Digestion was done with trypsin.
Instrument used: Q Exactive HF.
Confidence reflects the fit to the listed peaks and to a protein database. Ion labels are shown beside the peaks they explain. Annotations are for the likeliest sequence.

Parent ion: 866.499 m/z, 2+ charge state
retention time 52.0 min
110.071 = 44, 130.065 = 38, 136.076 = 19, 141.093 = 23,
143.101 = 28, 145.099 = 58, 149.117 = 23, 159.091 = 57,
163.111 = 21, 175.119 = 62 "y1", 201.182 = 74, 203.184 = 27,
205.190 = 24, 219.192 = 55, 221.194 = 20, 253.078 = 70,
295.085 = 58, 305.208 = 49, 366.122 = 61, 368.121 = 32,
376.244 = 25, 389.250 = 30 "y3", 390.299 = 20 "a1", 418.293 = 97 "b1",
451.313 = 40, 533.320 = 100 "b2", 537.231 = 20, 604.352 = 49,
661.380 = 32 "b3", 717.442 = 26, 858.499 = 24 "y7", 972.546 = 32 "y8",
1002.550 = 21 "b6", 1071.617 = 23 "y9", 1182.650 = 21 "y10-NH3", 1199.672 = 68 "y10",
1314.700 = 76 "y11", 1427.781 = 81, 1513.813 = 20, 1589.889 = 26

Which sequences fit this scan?
(+304.21)-IDQVNQVLELTR, probability 99%

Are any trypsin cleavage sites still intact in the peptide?
Zero missed sites.